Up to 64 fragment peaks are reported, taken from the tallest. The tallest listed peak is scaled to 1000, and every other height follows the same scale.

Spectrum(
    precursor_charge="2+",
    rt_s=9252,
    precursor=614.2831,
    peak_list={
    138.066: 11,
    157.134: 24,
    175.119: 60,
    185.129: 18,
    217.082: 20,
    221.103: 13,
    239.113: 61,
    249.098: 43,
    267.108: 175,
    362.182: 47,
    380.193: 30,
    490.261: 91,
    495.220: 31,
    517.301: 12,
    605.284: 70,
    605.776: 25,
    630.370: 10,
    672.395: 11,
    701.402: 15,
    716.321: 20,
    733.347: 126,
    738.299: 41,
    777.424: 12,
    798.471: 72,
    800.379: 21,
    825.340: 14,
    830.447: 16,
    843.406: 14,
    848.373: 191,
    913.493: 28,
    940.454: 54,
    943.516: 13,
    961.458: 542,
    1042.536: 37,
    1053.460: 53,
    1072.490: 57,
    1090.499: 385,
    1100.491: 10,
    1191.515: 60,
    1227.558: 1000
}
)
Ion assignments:
y(1): 175.119
a(2): 239.113
b(2)-H2O: 249.098
b(2): 267.108
b(3)-H2O: 362.182
b(3): 380.193
y(4): 490.261
b(4): 495.220
y(5): 605.284
parent-NH3++: 605.776
y(6)-NH3: 716.321
y(6): 733.347
b(6): 738.299
b(7): 825.340
y(7): 848.373
y(8): 961.458
y(9)-H2O: 1072.490
y(9): 1090.499
parent: 1227.558
Ranking:
#1 HEIDQDSIDR, 99%
Elemental formula: C49H78N16O21; Intensity explained: 85%; Species: Schaalia odontolytica; Cleavage: one end was not made by the enzyme

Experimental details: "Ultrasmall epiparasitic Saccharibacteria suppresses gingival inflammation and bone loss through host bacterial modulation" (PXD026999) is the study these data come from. Sample source (organism): Schaalia odontolytica. Conditions of this sample: material: cell wall; medium: brain heart infusion (BHI) broth; time: 24 h growth; extract: mutanolysin-released cell wall proteins. Proteins were proteolysed with trypsin. Spectrometer: Orbitrap Fusion.